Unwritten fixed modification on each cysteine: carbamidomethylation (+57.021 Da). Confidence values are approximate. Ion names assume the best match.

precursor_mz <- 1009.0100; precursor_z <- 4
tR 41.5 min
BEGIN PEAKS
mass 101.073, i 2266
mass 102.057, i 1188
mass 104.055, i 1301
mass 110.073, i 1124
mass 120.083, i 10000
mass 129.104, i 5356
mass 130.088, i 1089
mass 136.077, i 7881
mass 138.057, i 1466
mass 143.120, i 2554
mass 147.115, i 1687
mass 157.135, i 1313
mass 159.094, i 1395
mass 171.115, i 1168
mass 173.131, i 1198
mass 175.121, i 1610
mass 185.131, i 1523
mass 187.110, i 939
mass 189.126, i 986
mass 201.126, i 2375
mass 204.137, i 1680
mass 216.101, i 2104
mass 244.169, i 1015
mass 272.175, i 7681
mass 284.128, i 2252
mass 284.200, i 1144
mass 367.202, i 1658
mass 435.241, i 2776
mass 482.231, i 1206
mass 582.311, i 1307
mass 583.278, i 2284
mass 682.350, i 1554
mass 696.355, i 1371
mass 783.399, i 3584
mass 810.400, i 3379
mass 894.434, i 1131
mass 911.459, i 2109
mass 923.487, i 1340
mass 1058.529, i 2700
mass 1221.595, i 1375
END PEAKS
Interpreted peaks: 101.073 is Imm-Q, 102.057 is Imm-E, 120.083 is Imm-F, 129.104 is y1-H2O, 130.088 is y1-NH3, 136.077 is Imm-Y, 147.115 is y1, 157.135 is internal-AL-CO, 173.131 is internal-SL-CO, 185.131 is internal-AL, 187.110 is y2-NH3, 201.126 is internal-SL, 204.137 is y2, 216.101 is internal-SQ, 284.200 is internal-ALV, 367.202 is y3, 482.231 is y4, 583.278 is y5, 682.350 is y6, 783.399 is y7, 894.434 is y8-NH3, 911.459 is y8, 1058.529 is y9, 1221.595 is y10
Peptide matches:
1) TICSLEGALVRRQAKEPCVESLVSQYFQTVTDYGK (0.90)
Modifications: only the fixed ones; Theoretical neutral mass: 4032.0085 Da; Precursor error: +0.6 ppm; Intensity explained: 64%; Backbone bonds with an ion: 10 of 34; Order not shown by the fragments: T1-Q25

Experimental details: Taxonomy: Homo sapiens. Recorded for this sample: material: blood plasma; clinical group: obesity; extract: undepleted plasma digest. Fragmentation method: HCD.